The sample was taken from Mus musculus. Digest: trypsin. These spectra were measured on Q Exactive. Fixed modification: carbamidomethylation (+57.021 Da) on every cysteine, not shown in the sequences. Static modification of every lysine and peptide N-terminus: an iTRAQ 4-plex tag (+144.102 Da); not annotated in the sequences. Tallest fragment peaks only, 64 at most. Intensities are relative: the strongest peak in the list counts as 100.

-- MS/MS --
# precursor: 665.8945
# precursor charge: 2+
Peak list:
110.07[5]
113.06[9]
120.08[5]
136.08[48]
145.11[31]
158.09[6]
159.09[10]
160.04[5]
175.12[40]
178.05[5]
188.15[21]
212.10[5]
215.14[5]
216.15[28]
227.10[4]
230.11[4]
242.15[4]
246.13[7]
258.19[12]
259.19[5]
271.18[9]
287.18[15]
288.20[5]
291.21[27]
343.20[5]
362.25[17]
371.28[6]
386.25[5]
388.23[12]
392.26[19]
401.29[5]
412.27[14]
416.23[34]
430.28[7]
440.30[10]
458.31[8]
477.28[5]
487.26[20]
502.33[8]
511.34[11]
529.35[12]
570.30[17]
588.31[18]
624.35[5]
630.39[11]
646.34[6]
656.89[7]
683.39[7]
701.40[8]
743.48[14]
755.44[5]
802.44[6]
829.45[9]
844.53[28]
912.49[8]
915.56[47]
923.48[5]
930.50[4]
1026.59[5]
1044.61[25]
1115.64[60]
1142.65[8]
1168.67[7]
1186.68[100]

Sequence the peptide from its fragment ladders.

For precursor m/z 665.8945 and charge 2+: neutral mass 1329.774 Da.

The y series goes from the C-terminus, and its starting value is water plus a proton (19.018):
y1 175.12: +156.10 = R
y2 288.20: +113.08 = L/I
y3 401.29: +113.09 = L/I
y4 502.33: +101.04 = T
y5 630.39: +128.06 = Q
y6 743.48: +113.09 = L/I
y7 844.53: +101.05 = T
y8 915.56: +71.03 = A
y9 1044.61: +129.05 = E
y10 1115.64: +71.03 = A
End of the y ladder to MH+: 215.14 = A with the terminal +144.10

Stepping through the b ions from the N-terminus, beginning from a proton (1.007):
b1 216.15: +215.14 = A with the terminal +144.10
b2 287.18: +71.03 = A
b3 416.23: +129.05 = E
b4 487.26: +71.03 = A
b5 588.31: +101.05 = T
b6 701.40: +113.09 = L/I
b7 829.45: +128.05 = Q
b8 930.50: +101.05 = T
Delta mass, final b ion to full peptide (MH+ minus water): 382.27 = residues left unassigned

The peptide comes out as AAEATLQTLLR, calculated mass 1329.774 Da. The masses do not tell L from I, so that choice is not read from the ladders.

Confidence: 99%
Peaks accounted for: [(145.11, "tag ion"), (158.09, "y1-NH3"), (175.12, "y1"), (188.15, "a1"), (212.10, "int QT-H2O"), (215.14, "int TL"), (216.15, "b1"), (230.11, "int QT"), (242.15, "int LQ"), (259.19, "a2"), (271.18, "y2-NH3"), (287.18, "b2"), (288.20, "y2"), (343.20, "int TLQ"), (388.23, "a3"), (401.29, "y3"), (416.23, "b3"), (487.26, "b4"), (502.33, "y4"), (570.30, "b5-H2O"), (588.31, "b5"), (630.39, "y5"), (656.89, "prec-H2O++"), (683.39, "b6-H2O"), (701.40, "b6"), (743.48, "y6"), (829.45, "b7"), (844.53, "y7"), (912.49, "b8-H2O"), (915.56, "y8"), (930.50, "b8"), (1026.59, "y9-H2O"), (1044.61, "y9"), (1115.64, "y10")]